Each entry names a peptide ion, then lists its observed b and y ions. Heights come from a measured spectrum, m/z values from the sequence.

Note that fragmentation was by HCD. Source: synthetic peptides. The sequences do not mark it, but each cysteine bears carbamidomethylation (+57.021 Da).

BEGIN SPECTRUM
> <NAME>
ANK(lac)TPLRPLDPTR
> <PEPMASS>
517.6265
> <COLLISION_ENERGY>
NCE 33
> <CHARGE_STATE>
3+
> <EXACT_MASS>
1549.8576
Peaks
(175.119,159) (y(1)),(186.087,89) (b(2)),(276.167,3) (y(2)),(349.695,10) (y(6) 2+),(373.219,1000) (y(3)),
(386.203,153) (b(3)),(427.746,36) (y(7) 2+),(484.288,23) (y(8) 2+),(487.251,20) (b(4)),(488.246,11) (y(4)),
(532.814,717) (y(9) 2+),(583.338,395) (y(10) 2+),(601.330,8) (y(5)),(683.396,318) (y(11) 2+),(688.880,64) (b(12) 2+),
(698.383,102) (y(6)),(740.418,114) (y(12) 2+),(853.489,3) (b(7)),(950.542,10) (b(8))
END SPECTRUM

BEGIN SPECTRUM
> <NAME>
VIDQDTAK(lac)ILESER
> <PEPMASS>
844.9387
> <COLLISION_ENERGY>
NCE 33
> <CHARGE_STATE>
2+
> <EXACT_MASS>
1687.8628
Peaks
(175.119,371) (y(1)),(213.160,320) (b(2)),(304.162,75) (y(2)),(328.187,147) (b(3)),(391.194,413) (y(3)),
(456.245,41) (b(4)),(520.236,386) (y(4)),(571.272,71) (b(5)),(633.320,773) (y(5)),(746.404,676) (y(6)),
(943.473,62) (b(8)),(946.520,564) (y(7)),(1017.557,657) (y(8)),(1118.605,770) (y(9)),(1233.632,808) (y(10)),
(1361.691,272) (y(11)),(1476.718,1000) (y(12))
END SPECTRUM

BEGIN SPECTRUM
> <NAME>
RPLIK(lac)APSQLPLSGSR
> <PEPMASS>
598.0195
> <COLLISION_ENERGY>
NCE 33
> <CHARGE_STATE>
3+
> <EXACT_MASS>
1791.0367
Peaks
(175.119,109) (y(1)),(308.674,188) (y(6) 2+),(319.172,28) (y(3)),(340.726,85) (b(5) 2+),(365.216,20) (y(7) 2+),
(367.245,11) (b(3)),(376.245,109) (b(6) 2+),(406.204,143) (y(4)),(424.771,46) (b(7) 2+),(468.287,48) (b(8) 2+),
(480.329,58) (b(4)),(519.289,87) (y(5)),(521.288,25) (y(10) 2+),(532.317,19) (b(9) 2+),(588.859,34) (b(10) 2+),
(616.341,1000) (y(6)),(680.445,115) (b(5)),(729.425,137) (y(7)),(751.482,453) (b(6)),(857.484,75) (y(8)),
(935.567,64) (b(8)),(944.516,58) (y(9)),(1041.569,94) (y(10)),(1063.626,287) (b(9)),(1112.606,16) (y(11)),
(1176.710,94) (b(10))
END SPECTRUM

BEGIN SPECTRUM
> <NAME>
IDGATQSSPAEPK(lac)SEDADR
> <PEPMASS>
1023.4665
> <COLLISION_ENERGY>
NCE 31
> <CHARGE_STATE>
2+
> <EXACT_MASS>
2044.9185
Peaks
(175.119,109) (y(1)),(229.118,39) (b(2)),(286.140,128) (b(3)),(290.146,11) (y(2)),(357.177,101) (b(4)),
(361.183,101) (y(3)),(458.225,85) (b(5)),(586.283,68) (b(6)),(643.797,52) (y(11) 2+),(673.315,49) (b(7)),
(687.313,14) (y(12) 2+),(692.285,177) (y(6)),(721.344,4) (b(14) 2+),(730.829,2) (y(13) 2+),(760.347,68) (b(8)),
(785.865,15) (b(15) 2+),(794.858,2) (y(14) 2+),(845.382,14) (y(15) 2+),(857.400,3) (b(9)),(892.401,46) (y(7)),
(928.437,19) (b(10)),(966.924,8) (y(18) 2+),(989.453,1000) (y(8)),(1057.480,90) (b(11)),(1118.496,141) (y(9)),
(1189.533,78) (y(10)),(1286.586,922) (y(11)),(1354.649,14) (b(13)),(1373.618,258) (y(12)),(1441.681,7) (b(14)),
(1460.650,334) (y(13)),(1570.723,5) (b(15)),(1588.708,51) (y(14)),(1689.756,27) (y(15)),(1817.815,3) (y(17))
END SPECTRUM

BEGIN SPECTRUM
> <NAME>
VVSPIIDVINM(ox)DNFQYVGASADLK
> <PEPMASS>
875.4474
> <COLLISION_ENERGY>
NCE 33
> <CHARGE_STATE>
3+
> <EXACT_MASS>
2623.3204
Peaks
(147.113,299) (y(1)),(199.144,286) (b(2)),(260.197,305) (y(2)),(286.176,155) (b(3)),(375.224,117) (y(3)),
(383.229,72) (b(4)),(446.261,119) (y(4)),(496.313,57) (b(5)),(533.293,278) (y(5)),(604.330,184) (y(6)),
(609.397,55) (b(6)),(661.352,1000) (y(7)),(724.424,128) (b(7)),(760.420,582) (y(8)),(823.492,65) (b(8)),
(923.483,645) (y(9)),(1051.542,223) (y(10)),(1198.610,121) (y(11)),(1312.653,77) (y(12)),(1427.680,81) (y(13))
END SPECTRUM

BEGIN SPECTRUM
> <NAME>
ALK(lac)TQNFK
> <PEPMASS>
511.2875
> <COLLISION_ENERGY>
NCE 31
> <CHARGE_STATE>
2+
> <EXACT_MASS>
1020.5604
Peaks
(147.113,186) (y(1)),(185.128,397) (b(2)),(294.181,114) (y(2)),(385.245,263) (b(3)),(408.224,239) (y(3)),
(419.227,289) (y(6) 2+),(475.769,172) (y(7) 2+),(486.292,18) (b(4)),(536.283,150) (y(4)),(614.351,13) (b(5)),
(637.330,1000) (y(5)),(728.394,8) (b(6)),(837.446,922) (y(6)),(950.531,34) (y(7))
END SPECTRUM

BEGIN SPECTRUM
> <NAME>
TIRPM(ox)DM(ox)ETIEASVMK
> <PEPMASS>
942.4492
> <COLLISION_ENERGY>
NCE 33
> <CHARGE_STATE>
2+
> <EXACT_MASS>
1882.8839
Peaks
(147.113,1000) (y(1)),(215.139,86) (b(2)),(278.153,610) (y(2)),(377.222,95) (y(3)),(464.254,178) (y(4)),
(535.291,161) (y(5)),(554.244,166) (b(9) 2+),(610.786,95) (b(10) 2+),(675.307,119) (b(11) 2+),(730.355,137) (b(6)),
(1107.481,127) (b(9)),(1220.565,143) (b(10)),(1507.677,108) (b(13))
END SPECTRUM

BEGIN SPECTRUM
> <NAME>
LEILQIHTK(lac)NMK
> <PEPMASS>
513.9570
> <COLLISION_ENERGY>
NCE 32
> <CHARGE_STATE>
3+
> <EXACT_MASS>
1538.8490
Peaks
(147.113,205) (y(1)),(243.134,1000) (b(2)),(278.153,72) (y(2)),(356.218,128) (b(3)),(392.196,104) (y(3)),
(415.713,76) (y(6) 2+),(472.255,105) (y(7) 2+),(536.284,105) (y(8) 2+),(592.312,79) (y(4)),(592.826,445) (y(9) 2+),
(597.361,3) (b(5)),(649.368,438) (y(10) 2+),(693.360,189) (y(5)),(697.379,2) (b(11) 2+),(713.890,146) (y(11) 2+),
(830.419,424) (y(6)),(943.503,260) (y(7)),(1071.562,143) (y(8)),(1184.646,47) (y(9))
END SPECTRUM

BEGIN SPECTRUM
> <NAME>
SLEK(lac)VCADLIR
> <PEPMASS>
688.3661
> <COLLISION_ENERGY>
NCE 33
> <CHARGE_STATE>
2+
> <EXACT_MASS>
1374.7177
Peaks
(175.119,1000) (y(1)),(201.123,457) (b(2)),(288.203,423) (y(2)),(330.166,239) (b(3)),(401.287,73) (y(3)),
(530.282,101) (b(4)),(587.351,132) (y(5))
END SPECTRUM

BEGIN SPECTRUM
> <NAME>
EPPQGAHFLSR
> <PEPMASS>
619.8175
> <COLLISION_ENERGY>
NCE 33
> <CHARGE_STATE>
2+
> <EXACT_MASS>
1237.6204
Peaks
(175.119,467) (y(1)),(227.103,64) (b(2)),(262.151,84) (y(2)),(330.185,43) (y(5) 2+),(375.235,108) (y(3)),
(394.214,41) (y(7) 2+),(458.243,56) (y(8) 2+),(489.246,200) (b(9) 2+),(506.770,550) (y(9) 2+),(522.303,201) (y(4)),
(555.296,325) (y(10) 2+),(659.362,264) (y(5)),(730.399,116) (y(6)),(787.421,511) (y(7)),(915.480,234) (y(8)),
(977.484,35) (b(9)),(1012.532,1000) (y(9))
END SPECTRUM